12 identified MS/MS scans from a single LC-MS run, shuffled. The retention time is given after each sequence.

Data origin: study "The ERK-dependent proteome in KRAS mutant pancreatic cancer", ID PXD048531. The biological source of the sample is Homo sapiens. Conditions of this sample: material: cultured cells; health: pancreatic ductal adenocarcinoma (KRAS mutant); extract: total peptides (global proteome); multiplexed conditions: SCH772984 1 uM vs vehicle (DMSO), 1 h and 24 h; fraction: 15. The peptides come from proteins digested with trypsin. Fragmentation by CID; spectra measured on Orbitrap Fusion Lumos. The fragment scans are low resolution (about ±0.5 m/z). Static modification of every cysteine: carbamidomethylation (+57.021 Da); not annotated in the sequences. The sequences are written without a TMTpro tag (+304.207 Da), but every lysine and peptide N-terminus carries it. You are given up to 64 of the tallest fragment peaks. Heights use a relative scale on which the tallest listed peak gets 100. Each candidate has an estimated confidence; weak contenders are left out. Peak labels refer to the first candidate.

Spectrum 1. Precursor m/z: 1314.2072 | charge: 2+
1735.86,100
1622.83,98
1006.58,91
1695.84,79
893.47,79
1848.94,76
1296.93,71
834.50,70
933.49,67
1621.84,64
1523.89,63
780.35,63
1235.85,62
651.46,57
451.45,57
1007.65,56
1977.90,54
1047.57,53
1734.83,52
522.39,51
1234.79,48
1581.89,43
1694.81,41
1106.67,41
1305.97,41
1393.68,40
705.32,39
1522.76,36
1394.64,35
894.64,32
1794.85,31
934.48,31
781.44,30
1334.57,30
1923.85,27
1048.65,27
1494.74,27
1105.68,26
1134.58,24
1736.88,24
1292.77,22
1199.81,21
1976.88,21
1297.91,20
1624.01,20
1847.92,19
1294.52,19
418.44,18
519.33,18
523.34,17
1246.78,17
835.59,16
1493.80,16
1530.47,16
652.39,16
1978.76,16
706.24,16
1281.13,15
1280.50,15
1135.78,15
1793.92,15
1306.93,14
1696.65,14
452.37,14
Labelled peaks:
451.45 y1 +K
522.39 y2 +A
651.46 y3 +E
780.35 y4 +E
893.47 y5 +L
1006.58 y6 +L
1105.68 y7 +V
1234.79 y8 +E
1493.80 y10 +CV
1694.81 y12 +NS
1793.92 y13 +V
418.44 b1 +L
519.33 b2 +T
705.32 b4 +GE
834.50 b5 +E
933.49 b6 +V
1047.57 b7 +N
1134.58 b8 +S
1294.52 b9 +C
1393.68 b10 +V
1522.76 b11 +E
1621.84 b12 +V
1734.83 b13 +L
1847.92 b14 +L
1976.88 b15 +E
1494.74 a11
452.37 y1 13C
523.34 y2 13C
652.39 y3 13C
706.24 b4 13C
781.44 y4 13C
835.59 b5 13C
894.64 y5 13C
934.48 b6 13C
1007.65 y6 13C
1048.65 b7 13C
1135.78 b8 13C
1394.64 b10 13C
What it could be:
1. LTGEEVNSCVEVLLEEAK - secure, 99%
Recorded at 107.4 min

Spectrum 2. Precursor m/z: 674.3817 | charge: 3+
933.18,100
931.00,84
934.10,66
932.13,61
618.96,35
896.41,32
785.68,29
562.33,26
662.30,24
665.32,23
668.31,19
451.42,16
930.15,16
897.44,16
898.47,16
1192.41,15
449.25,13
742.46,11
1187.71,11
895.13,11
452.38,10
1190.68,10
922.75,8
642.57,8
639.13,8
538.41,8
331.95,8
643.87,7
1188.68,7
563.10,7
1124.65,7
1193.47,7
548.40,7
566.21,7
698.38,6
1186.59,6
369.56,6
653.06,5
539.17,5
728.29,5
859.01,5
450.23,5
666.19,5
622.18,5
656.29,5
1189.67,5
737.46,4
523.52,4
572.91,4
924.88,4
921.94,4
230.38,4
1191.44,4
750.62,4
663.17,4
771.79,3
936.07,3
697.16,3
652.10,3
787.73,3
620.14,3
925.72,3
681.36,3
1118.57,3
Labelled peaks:
451.42 y1 +K
538.41 y2 +S
698.38 y3 +C
1124.65 y7
737.46 b1 +K
449.25 b2^2 +C
562.33 b4^2 +PE
618.96 b5^2 +L
662.30 b6^2 +S
742.46 b7^2 +C
681.36 y3-NH3
785.68 y4 or b8^2
What it could be:
1. KCPELSCSK - secure, 99%
Recorded at 44.1 min

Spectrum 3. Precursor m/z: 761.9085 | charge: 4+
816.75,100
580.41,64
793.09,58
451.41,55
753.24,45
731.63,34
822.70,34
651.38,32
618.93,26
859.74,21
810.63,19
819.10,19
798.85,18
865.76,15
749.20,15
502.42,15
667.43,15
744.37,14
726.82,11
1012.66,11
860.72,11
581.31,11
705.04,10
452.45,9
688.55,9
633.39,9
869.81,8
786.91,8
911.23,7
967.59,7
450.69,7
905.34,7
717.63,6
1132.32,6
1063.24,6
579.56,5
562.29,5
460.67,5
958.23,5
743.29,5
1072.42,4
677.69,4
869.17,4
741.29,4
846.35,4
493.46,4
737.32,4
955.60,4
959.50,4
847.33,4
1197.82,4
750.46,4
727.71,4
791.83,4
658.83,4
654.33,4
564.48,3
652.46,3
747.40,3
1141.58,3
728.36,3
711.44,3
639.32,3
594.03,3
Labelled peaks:
451.41 y1 +K
580.41 y2 +E
651.38 y3 +A
705.04 y10^2
955.60 y15^2
1012.66 y16^2 +N
1063.24 y17^2 +T
633.39 b3 +SLQ
618.93 b9^2
726.82 b11^2 +DT
819.10 b13^2 +AL
452.45 y1 13C
581.31 y2 13C
652.46 y3 13C
What it could be:
1. SLQADTTNTDTALTTLEEALAEK - secure, 99%
Recorded at 108.9 min

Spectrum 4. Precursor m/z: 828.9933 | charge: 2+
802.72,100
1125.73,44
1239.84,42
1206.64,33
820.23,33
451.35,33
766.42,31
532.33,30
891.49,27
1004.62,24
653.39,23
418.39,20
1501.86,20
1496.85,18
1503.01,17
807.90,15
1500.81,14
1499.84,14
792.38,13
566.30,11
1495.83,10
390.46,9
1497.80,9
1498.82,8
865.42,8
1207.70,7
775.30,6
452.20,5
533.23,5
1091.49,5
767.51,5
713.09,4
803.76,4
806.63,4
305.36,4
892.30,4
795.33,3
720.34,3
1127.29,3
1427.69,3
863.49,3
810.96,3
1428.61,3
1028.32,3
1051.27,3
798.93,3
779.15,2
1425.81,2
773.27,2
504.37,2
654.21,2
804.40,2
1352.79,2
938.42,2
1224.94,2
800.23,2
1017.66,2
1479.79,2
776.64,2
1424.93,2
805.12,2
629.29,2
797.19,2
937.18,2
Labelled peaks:
451.35 y1 +K
566.30 y2 +D
653.39 y3 +S
766.42 y4 +L
865.42 y5 +V
1125.73 y7 +PY
1239.84 y8 +N
418.39 b1 +I
532.33 b2 +N
629.29 b3 +P
792.38 b4 +Y
891.49 b5 +V
1004.62 b6 +L
1091.49 b7 +S
1206.64 b8 +D
504.37 a2
863.49 a5
820.23 parent-H2O^2
452.20 y1 13C
533.23 b2 13C
654.21 y3 13C
767.51 y4 13C
892.30 b5 13C
1207.70 b8 13C
What it could be:
1. INPYVLSDK - secure, 99%
Recorded at 78.3 min

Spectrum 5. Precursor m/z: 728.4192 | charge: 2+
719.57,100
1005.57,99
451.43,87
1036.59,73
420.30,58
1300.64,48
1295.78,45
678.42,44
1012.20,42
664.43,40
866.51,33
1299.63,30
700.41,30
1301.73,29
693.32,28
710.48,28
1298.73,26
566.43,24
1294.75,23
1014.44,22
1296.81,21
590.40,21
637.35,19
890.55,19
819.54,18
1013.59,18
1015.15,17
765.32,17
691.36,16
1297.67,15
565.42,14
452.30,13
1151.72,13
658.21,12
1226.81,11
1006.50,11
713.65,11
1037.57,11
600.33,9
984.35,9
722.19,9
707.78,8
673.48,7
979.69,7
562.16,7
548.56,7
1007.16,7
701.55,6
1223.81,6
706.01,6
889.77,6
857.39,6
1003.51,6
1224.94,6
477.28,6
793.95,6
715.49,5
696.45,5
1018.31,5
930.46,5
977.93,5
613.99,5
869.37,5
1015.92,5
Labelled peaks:
451.43 y1 +K
566.43 y2 +D
637.35 y3 +A
866.51 y5 +TQ
979.69 y6 +L
1036.59 y7 +G
420.30 b1 +D
477.28 b2 +G
590.40 b3 +L
691.36 b4 +T
819.54 b5 +Q
890.55 b6 +A
1005.57 b7 +D
673.48 b4-H2O
719.57 parent-H2O^2
452.30 y1 13C
1006.50 b7 13C
1037.57 y7 13C
What it could be:
1. DGLTQADK - secure, 99%
Recorded at 37.8 min

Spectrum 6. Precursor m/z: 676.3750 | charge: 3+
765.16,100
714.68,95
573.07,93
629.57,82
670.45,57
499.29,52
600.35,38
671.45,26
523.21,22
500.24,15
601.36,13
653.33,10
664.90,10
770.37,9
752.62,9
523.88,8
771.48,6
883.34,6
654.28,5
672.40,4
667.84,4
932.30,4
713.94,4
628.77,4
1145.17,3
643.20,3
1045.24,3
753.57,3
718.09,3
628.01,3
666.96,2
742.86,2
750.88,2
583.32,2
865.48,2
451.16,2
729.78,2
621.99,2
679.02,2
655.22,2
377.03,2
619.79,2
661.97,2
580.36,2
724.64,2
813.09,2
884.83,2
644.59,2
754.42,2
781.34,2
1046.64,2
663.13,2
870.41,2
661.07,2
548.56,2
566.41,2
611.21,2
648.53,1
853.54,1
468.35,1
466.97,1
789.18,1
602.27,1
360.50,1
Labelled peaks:
499.29 y4
600.35 y5 +T
770.37 y7 +VA
883.34 y8 +L
932.30 b5
523.21 b6^2 +I
573.07 b7^2 +V
629.57 b8^2 +L
714.68 b10^2 +VA
765.16 b11^2 +T
583.32 y5-NH3
653.33 y6-H2O
865.48 y8-H2O
670.45 parent-H2O^3
500.24 y4 13C
601.36 y5 13C
What it could be:
1. SDFYDIVLVATPLNR - secure, 99%
Recorded at 108.2 min

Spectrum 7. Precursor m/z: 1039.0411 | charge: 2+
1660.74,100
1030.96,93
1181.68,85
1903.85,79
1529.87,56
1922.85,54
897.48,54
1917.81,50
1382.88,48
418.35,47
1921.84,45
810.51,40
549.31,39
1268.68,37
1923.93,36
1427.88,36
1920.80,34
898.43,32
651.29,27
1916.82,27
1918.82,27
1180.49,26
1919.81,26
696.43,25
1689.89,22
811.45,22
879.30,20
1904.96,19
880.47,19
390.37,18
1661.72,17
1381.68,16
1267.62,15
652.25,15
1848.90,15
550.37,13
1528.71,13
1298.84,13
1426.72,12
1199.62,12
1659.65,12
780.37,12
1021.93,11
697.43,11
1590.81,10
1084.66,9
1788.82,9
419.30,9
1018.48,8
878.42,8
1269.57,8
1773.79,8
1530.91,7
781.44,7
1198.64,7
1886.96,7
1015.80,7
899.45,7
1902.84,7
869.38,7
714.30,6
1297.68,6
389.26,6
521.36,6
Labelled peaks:
389.26 y3 +VDR
651.29 y5 +YV
780.37 y6 +E
1180.49 y10
1267.62 y11 +S
1381.68 y12 +N
1528.71 y13 +F
1659.65 y14 +M
418.35 b1 +L
549.31 b2 +M
696.43 b3 +F
810.51 b4 +N
897.48 b5 +S
1198.64 b8 +PGF
1297.68 b9 +V
1426.72 b10 +E
1902.84 b14
390.37 a1
521.36 a2
869.38 a5
879.30 y7 or b5-H2O
1030.96 parent-NH3^2
419.30 b1 13C
550.37 b2 13C
652.25 y5 13C
697.43 b3 13C
781.44 y6 13C
811.45 b4 13C
898.43 b5 13C
What it could be:
1. LMFNSPGFVEYVVDR - secure, 99%
Recorded at 107.6 min

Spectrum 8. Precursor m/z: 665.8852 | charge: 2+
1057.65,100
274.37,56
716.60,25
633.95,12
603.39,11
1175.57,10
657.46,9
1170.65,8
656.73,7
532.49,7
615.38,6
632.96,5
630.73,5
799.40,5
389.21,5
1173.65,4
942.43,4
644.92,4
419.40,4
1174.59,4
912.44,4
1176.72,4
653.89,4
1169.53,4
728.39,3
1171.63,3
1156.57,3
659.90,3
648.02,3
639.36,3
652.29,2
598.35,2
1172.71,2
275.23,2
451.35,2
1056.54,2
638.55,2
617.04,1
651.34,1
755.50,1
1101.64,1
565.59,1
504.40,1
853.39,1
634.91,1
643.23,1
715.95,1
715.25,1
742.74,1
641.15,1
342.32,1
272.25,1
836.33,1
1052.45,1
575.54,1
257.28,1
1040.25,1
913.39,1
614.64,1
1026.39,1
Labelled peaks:
274.37 y2 +VR
389.21 y3 +D
615.38 y5 +PE
728.39 y6 +L
799.40 y7 +A
912.44 y8 +L
419.40 b1 +N
532.49 b2 +L
603.39 b3 +A
716.60 b4 +L
942.43 b6 +PE
1057.65 b7 +D
1156.57 b8 +V
598.35 y5-NH3
913.39 y8 13C
What it could be:
1. NLALPEDVR - secure, 99%
Recorded at 57.9 min

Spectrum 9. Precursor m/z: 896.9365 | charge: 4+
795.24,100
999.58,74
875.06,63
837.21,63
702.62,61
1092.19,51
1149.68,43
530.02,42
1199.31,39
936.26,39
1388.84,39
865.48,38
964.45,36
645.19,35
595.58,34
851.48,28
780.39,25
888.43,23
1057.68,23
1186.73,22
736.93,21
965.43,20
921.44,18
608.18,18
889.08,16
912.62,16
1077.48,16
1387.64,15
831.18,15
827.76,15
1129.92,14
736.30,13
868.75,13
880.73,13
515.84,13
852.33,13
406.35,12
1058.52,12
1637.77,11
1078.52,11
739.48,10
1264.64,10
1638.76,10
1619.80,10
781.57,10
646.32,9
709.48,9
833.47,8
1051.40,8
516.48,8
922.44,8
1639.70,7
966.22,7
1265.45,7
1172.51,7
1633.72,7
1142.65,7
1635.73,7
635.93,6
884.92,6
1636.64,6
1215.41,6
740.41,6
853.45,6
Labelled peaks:
780.39 y6
851.48 y7 +A
964.45 y8 +I
1077.48 y9 +I
736.30 y13^2
889.08 y24^3
921.44 b5
595.58 b7^2 +HM
645.19 b8^2 +V
702.62 b9^2 +D
795.24 b11^2 +GQ
1057.68 b16^2
1129.92 b18^2 +SG
833.47 y7-H2O
884.92 y16-H2O^2
1172.51 b7-NH3
406.35 a1
530.02 b6^2 or y14^3
709.48 y5 or y19^3
837.21 b20^3 or y23-H2O^3
781.57 y6 13C
852.33 y7 13C
922.44 b5 13C
965.43 y8 13C
1078.52 y9 13C
What it could be:
1. EVLCDHMVDGQPLAEDSGLHIIAACNPYR - secure, 99%
Recorded at 94.0 min

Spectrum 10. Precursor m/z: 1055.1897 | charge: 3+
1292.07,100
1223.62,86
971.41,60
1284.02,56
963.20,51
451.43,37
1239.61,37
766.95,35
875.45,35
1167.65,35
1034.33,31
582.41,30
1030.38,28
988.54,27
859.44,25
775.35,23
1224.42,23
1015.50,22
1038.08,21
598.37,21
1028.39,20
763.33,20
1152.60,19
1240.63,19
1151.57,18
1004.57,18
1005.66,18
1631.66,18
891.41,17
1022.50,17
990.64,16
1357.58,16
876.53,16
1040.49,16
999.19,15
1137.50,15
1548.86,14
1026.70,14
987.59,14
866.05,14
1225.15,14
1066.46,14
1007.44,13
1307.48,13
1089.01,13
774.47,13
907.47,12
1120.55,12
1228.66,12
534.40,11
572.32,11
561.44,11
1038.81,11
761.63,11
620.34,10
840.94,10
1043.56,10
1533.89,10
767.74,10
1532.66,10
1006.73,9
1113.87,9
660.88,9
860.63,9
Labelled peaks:
451.43 y1 +K
598.37 y2 +M[Oxidation]
761.63 y3 +Y
875.45 y4 +N
1004.57 y5 +E
1167.65 y6 +Y
1631.66 y10
866.05 y11^2 +V
971.41 y13^2 +PL
1137.50 y16^2 +FGQ
561.44 b3 +GAQ
763.33 b5 +AM
891.41 b6 +Q
1223.62 b9 +FGQ
1532.66 b12 +PLV
766.95 b12^2
840.94 b13^2 +F
963.20 b15^2 +DM
999.19 b16^2 +A
1284.02 b20^2
876.53 y4 13C
What it could be:
1. GAQAMQFGQPLVFDMAYENYM[Oxidation]K - probable, 95%
2. GAQAMQFGQPLVFDM[Oxidation]AYENYMK - outside chance, 5%
Recorded at 107.4 min

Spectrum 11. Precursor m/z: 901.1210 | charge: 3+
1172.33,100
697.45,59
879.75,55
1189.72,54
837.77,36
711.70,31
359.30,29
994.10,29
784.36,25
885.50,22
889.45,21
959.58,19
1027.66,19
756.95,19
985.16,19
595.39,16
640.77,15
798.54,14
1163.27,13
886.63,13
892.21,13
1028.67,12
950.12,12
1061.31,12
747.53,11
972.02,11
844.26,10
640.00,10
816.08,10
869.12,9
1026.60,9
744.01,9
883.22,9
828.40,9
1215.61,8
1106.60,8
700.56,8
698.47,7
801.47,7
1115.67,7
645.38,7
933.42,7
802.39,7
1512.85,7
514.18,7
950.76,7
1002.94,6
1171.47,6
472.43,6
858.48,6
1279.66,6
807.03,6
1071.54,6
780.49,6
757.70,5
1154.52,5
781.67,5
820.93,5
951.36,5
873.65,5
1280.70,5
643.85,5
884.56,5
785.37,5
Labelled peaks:
359.30 y3 +PSR
472.43 y4 +L
697.45 y6 +PQ
784.36 y7 +S
885.50 y8 +T
1071.54 y9 +W
1215.61 y11 +GS
1512.85 y14 +PLS
756.95 y14^2
820.93 y15^2 +Q
747.53 b5
933.42 b7 +GE
1189.72 b9 +QQ
595.39 b9^2
700.56 b11^2 +PL
744.01 b12^2 +S
816.08 b14^2 +GS
959.58 b16^2 +WT
1002.94 b17^2 +S
1115.67 b19^2 +PQ
1172.33 b20^2 +L
807.03 b14-H2O^2
994.10 b17-H2O^2
1106.60 b19-H2O^2
698.47 y6 13C
785.37 y7 13C
886.63 y8 13C
What it could be:
1. AEGGQGEQQPLSGSWTSPQLPSR - secure, 99%
Recorded at 72.8 min

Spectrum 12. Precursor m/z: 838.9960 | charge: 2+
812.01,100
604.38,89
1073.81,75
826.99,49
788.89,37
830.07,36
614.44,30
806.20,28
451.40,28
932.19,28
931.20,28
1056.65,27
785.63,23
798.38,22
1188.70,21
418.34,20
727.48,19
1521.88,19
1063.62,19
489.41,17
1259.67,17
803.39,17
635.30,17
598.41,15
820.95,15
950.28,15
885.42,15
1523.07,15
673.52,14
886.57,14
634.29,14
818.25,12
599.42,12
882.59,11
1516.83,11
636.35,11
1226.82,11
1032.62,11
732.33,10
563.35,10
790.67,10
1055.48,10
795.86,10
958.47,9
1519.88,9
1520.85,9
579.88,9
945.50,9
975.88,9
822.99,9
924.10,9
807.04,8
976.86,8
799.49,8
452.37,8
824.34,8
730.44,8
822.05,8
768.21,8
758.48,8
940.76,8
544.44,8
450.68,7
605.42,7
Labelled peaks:
451.40 y1 +K
727.48 y3 +YI
945.50 y5 +FA
1188.70 y7 +EN
1259.67 y8 +A
418.34 b1 +I
489.41 b2 +A
732.33 b4 +EN
1226.82 b8
830.07 parent-H2O^2
452.37 y1 13C
What it could be:
1. IAENFAYIK - probable, 90%
2. IAENFAIYK - outside chance, 10%
Recorded at 88.4 min